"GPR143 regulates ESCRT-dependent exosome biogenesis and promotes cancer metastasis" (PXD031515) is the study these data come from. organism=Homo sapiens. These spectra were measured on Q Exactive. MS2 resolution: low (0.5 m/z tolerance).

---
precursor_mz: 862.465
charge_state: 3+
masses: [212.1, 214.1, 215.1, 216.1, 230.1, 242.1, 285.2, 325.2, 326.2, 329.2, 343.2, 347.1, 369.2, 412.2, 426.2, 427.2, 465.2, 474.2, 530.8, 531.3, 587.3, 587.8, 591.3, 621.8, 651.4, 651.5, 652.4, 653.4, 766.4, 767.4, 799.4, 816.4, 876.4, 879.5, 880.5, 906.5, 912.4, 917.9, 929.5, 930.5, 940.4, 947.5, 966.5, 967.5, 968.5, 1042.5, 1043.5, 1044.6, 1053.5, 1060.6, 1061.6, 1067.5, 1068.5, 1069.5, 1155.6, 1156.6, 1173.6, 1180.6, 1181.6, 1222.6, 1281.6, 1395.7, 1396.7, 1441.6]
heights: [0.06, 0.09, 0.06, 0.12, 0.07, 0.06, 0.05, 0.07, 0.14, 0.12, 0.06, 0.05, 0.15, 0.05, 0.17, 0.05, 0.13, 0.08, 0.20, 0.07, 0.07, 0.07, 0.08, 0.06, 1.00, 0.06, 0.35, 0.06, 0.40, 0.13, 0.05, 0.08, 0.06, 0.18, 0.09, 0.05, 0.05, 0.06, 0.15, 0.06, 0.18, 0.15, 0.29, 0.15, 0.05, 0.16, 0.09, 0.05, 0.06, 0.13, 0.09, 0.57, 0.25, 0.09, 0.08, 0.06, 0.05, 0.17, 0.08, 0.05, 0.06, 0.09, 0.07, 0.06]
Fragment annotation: -
Sequence: unassigned
Observed mass: 2584.373 Da